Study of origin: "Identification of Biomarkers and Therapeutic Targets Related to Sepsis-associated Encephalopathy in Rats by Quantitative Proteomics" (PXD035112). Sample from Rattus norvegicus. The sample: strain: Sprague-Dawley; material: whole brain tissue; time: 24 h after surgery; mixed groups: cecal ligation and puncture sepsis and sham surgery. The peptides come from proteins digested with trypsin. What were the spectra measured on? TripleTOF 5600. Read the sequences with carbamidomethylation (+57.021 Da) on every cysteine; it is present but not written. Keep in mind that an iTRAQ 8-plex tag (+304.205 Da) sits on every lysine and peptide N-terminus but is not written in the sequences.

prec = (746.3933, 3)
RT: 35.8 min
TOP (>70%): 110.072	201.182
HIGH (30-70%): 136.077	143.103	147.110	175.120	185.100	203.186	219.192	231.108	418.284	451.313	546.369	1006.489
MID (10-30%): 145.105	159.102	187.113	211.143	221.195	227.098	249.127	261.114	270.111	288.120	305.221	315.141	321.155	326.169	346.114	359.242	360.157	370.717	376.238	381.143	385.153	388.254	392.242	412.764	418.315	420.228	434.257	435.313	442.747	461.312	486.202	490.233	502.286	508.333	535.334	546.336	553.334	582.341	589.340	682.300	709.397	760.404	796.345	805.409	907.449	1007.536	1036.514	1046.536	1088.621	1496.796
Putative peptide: IQHGSGFGIEFNATDALR (fairly confident, 90%)
Modifications: only the fixed ones
Formula: C92[13C]7H153N28[15N]O30
Matched intensity: 16%
Bond coverage: 8 of 17
Precursor neutral mass: 2236.158 Da
Stretches of unproven order: I1-Q2, H3-G4, S5-G6, F7-I9, N12-D15, A16-L17
Marked peaks: 175.120 = y1, 359.242 = y3, 760.404 = y7, 907.449 = y8, 1036.514 = y9, 546.369 = b2, 370.717 = b4^2, 442.747 = b6^2, 110.072 = imm H